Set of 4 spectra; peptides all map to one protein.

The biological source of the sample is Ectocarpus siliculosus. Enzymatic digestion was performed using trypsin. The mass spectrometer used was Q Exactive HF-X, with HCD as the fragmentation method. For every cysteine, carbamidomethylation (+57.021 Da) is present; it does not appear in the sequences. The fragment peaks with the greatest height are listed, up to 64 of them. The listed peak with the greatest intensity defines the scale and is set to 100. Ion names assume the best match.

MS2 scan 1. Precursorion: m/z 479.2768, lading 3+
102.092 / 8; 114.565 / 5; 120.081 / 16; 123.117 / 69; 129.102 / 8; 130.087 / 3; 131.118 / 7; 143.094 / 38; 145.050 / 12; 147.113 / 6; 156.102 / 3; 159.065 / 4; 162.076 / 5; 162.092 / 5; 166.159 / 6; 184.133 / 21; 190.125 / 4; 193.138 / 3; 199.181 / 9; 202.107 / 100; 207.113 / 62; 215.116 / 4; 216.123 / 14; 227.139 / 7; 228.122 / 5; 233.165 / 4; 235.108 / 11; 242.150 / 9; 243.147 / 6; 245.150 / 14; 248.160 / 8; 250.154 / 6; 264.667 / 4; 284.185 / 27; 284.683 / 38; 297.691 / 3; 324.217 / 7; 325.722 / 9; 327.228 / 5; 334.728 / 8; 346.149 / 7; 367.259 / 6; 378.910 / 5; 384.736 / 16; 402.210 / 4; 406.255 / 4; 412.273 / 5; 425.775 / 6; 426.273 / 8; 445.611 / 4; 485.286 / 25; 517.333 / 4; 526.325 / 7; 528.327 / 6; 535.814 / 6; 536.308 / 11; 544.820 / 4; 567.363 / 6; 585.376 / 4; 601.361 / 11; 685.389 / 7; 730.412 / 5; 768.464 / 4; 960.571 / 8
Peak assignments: 147.113 is y1+ +K, 248.160 is y2+ +T, 517.333 is y5+ +GLV, 960.571 is y9+, 544.820 is y10++ +Q, 601.361 is y11++ +L, 235.108 is b2+ +SF, 129.102 is y1-H2O+, 130.087 is y1-NH3+, 535.814 is y10-H2O++, 536.308 is y10-NH3++, 207.113 is a2+, 120.081 is F immonium
Proposed sequence: SFLQSLDKGLVTK
Assignment confidence: near certain, 99%
Runners-up: none in contention

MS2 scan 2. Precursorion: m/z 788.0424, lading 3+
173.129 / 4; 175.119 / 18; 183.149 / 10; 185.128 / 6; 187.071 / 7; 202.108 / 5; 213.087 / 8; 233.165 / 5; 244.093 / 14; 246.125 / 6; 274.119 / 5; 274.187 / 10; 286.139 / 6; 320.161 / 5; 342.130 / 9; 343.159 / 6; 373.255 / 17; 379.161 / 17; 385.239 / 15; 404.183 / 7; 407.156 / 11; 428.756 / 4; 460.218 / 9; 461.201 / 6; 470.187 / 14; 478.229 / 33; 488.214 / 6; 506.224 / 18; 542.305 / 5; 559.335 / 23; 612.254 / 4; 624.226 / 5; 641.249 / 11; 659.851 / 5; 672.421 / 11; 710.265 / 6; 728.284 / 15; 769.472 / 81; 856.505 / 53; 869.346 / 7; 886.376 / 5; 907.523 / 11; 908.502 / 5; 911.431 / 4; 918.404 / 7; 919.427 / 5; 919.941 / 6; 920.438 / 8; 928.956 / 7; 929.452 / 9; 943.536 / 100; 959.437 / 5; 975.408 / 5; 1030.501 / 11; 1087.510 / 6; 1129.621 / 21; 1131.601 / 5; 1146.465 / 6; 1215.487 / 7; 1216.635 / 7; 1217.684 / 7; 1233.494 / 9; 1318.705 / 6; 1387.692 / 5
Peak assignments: 175.119 is y1+ +R, 274.187 is y2+ +V, 373.255 is y3+ +V, 559.335 is y4+ +W, 672.421 is y5+ +L, 769.472 is y6+ +P, 385.239 is y6++, 856.505 is y7+ +S, 428.756 is y7++, 943.536 is y8+ +S, 1129.621 is y9+ +W, 1216.635 is y10+ +S, 1387.692 is y12+ +GN, 928.956 is y16++, 286.139 is b3+ +VGE, 343.159 is b4+ +G, 506.224 is b5+ +Y, 975.408 is b9+, 1146.465 is b11+ +GN, 1233.494 is b12+ +S, 542.305 is y4-NH3+, 919.941 is y16-H2O++, 920.438 is y16-NH3++, 488.214 is b5-H2O+, 1215.487 is b12-H2O+, 478.229 is a5+, 187.071 is int(GE), 213.087 is int(PD), 244.093 is int(GEG), 246.125 is int(SW-CO), 274.119 is int(SW), 342.130 is int(PDE), 407.156 is int(GEGY), 470.187 is int(PDEQ), 641.249 is int(PDEQGN), 929.452 is y16++ isotope
Proposed sequence: VGEGYPDEQGNSWSSPLWVVR
Assignment confidence: near certain, 99%
Runners-up: none in contention

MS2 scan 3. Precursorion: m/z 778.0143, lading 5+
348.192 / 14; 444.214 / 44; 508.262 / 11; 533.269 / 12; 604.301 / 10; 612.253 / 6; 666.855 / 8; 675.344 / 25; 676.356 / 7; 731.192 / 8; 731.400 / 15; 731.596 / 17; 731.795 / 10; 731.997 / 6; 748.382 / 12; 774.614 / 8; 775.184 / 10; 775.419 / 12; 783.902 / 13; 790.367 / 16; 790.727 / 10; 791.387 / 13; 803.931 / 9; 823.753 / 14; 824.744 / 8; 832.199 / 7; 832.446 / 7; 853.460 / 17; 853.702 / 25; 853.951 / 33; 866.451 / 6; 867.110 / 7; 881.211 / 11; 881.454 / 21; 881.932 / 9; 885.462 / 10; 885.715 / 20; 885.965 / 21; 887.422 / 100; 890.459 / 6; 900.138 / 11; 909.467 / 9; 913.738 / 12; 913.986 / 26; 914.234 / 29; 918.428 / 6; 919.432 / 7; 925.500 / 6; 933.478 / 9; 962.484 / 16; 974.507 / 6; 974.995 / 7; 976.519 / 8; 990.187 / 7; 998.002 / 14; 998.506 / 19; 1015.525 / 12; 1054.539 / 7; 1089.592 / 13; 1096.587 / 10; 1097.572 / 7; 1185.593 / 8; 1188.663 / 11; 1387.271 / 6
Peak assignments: 533.269 is y5+, 604.301 is y6+ +A, 675.344 is y7+ +A, 790.367 is y8+ +D, 887.422 is y9+ +P, 444.214 is y9++, 1015.525 is y10+ +K, 508.262 is y10++, 666.855 is y13++ +AFV, 748.382 is y14++ +Y, 783.902 is y15++ +A, 962.484 is y19++, 998.002 is y20++ +A, 1054.539 is y21++ +L, 1185.593 is y23++ +DF, 790.727 is y23+++, 823.753 is y24+++ +V, 866.451 is y25+++ +K, 900.138 is y26+++ +T, 731.192 is y35^5, 348.192 is b3+ +SFL, 676.356 is b6+ +QSL, 791.387 is b7+ +D, 976.519 is b9+ +KG, 1089.592 is b10+ +L, 1188.663 is b11+ +V, 1096.587 is b21++, 731.400 is b21+++, 998.506 is y10-NH3+, 1097.572 is y11-NH3+, 774.614 is prec-NH3^5
Proposed sequence: SFLQSLDKGLVTKVDFLAGGDKAYAFVKPDAAGEATR
Assignment confidence: near certain, 99%
Runners-up: none in contention

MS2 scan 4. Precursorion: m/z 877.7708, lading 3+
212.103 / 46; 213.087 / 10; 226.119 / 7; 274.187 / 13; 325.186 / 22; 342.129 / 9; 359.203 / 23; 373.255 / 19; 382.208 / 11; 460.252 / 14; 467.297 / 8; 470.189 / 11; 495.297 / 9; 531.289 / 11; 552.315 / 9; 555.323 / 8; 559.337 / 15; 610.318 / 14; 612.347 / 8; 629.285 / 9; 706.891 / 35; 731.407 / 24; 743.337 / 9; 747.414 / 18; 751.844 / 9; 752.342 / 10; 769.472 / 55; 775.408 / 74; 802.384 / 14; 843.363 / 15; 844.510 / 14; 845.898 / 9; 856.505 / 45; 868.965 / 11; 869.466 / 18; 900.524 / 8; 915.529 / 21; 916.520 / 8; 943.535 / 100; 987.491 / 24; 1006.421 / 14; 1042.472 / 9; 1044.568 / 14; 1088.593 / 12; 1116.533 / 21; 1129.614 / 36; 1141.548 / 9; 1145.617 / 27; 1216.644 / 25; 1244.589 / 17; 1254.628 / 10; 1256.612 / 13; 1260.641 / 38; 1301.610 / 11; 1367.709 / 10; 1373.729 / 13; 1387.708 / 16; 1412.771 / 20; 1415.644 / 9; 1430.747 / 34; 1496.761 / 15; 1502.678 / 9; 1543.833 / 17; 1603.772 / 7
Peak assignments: 274.187 is y2+ +VR, 373.255 is y3+ +V, 559.337 is y4+ +W, 769.472 is y6+ +PL, 856.505 is y7+ +S, 943.535 is y8+ +S, 1129.614 is y9+ +W, 1216.644 is y10+ +S, 1387.708 is y12+ +GN, 555.323 is b5+, 612.347 is b6+ +G, 775.408 is b7+ +Y, 987.491 is b9+ +PD, 1116.533 is b10+ +E, 1244.589 is b11+ +Q, 1301.610 is b12+ +G, 1415.644 is b13+ +N, 1502.678 is b14+ +S, 751.844 is b14++, 743.337 is b14-NH3++, 747.414 is a7+, 213.087 is int(PD), 342.129 is int(PDE), 470.189 is int(PDEQ), 752.342 is b14++ isotope
Proposed sequence: IRVGEGYPDEQGNSWSSPLWVVR
Assignment confidence: near certain, 99%
Runners-up: none in contention

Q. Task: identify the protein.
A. Uncharacterized protein (Esi_0003_0047, D7FVV2).

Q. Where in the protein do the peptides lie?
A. SFLQSLDKGLVTK (83-95), SFLQSLDKGLVTKVDFLAGGDKAYAFVKPDAAGEATR (83-119), IRVGEGYPDEQGNSWSSPLWVVR (120-142), VGEGYPDEQGNSWSSPLWVVR (122-142).

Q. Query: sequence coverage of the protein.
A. They cover 36% of the protein, 60 of its 168 residues.